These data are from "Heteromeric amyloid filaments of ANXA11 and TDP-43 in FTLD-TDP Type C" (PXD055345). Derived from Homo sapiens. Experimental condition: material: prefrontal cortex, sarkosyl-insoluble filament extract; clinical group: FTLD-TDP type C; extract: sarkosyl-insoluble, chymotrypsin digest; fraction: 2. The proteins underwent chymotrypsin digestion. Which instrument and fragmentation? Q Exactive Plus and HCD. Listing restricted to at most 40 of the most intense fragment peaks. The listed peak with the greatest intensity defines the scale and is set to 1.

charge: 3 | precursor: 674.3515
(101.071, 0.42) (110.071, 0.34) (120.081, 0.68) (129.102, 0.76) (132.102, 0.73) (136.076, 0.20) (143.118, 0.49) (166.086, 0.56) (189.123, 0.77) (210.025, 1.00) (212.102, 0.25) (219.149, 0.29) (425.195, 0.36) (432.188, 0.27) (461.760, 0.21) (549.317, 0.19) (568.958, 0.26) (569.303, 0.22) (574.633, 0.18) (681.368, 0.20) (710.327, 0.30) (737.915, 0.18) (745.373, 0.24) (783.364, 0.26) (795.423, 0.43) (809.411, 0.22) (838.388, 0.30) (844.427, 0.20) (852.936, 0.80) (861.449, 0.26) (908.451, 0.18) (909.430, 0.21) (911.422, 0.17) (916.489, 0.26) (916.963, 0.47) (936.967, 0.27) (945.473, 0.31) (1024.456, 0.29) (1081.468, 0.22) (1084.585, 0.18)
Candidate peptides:
1. SKHQTVQLPREGLDDQGL - 90%
PTMs: none
Theoretical neutral mass: 2020.0338 Da
Explained intensity: 39%
Protein: Polypyrimidine tract-binding protein 2 (PTBP2, Q9UKA9)
Taxon: Homo sapiens
Stretches of unproven order: S1-V6, Q7-L8, P9-L13
Peak annotations:
(101.071, 0.42)(immonium Q) (110.071, 0.34)(immonium H) (120.081, 0.68)(unknown) (129.102, 0.76)(unknown) (132.102, 0.73)(y1) (136.076, 0.20)(unknown) (143.118, 0.49)(unknown) (166.086, 0.56)(unknown) (189.123, 0.77)(y2) (210.025, 1.00)(unknown) (212.102, 0.25)(unknown) (219.149, 0.29)(unknown) (425.195, 0.36)(unknown) (432.188, 0.27)(unknown) (461.760, 0.21)(b8++) (549.317, 0.19)(unknown) (568.958, 0.26)(unknown) (569.303, 0.22)(unknown) (574.633, 0.18)(unknown) (681.368, 0.20)(b6) (710.327, 0.30)(unknown) (737.915, 0.18)(b13++) (745.373, 0.24)(unknown) (783.364, 0.26)(unknown) (795.423, 0.43)(b14++) (809.411, 0.22)(unknown) (838.388, 0.30)(unknown) (844.427, 0.20)(b15-NH3++) (852.936, 0.80)(b15++) (861.449, 0.26)(unknown) (908.451, 0.18)(b16-NH3++) (909.430, 0.21)(unknown) (911.422, 0.17)(unknown) (916.489, 0.26)(unknown) (916.963, 0.47)(b16++) (936.967, 0.27)(b17-NH3++) (945.473, 0.31)(b17++) (1024.456, 0.29)(unknown) (1081.468, 0.22)(unknown) (1084.585, 0.18)(unknown)